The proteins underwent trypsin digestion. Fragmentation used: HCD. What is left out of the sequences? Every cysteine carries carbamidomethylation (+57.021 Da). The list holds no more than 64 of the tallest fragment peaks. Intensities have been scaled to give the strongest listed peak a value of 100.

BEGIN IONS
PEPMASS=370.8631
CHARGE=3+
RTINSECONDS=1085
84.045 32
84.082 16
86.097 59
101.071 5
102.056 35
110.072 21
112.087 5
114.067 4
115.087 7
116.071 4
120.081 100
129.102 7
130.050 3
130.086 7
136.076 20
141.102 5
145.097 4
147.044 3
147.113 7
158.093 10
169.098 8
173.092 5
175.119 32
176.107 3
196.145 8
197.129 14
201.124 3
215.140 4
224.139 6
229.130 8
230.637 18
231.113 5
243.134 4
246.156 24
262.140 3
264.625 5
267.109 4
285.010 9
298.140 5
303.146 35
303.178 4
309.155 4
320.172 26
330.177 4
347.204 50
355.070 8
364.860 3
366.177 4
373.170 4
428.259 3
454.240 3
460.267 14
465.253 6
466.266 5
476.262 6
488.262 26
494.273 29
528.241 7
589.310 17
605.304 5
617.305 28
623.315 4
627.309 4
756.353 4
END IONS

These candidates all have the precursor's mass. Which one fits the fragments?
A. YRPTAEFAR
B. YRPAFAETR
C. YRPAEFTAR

Answer: C

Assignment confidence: secure
Peaks accounted for:
120.08	immonium F
347.20	y3
303.15	b2-NH3
102.06	immonium E
84.05	immonium E-H2O
175.12	y1
494.27	y4
617.31	b5
320.17	b2
488.26	b4
246.16	y2
136.08	immonium Y
589.31	a5
460.27	a4
158.09	y1-NH3
229.13	y2-NH3
169.10	PA internal
465.25	y8-H2O^2
476.26	y4-H2O
141.10	PA-CO internal
605.30	y5-H2O
173.09	TA internal
112.09	immonium R-NH3
298.14	PAE internal
145.10	TA-CO internal
623.32	y5
309.16	b5^2
330.18	y3-NH3
454.24	RPAE internal
364.86	parent-H2O^3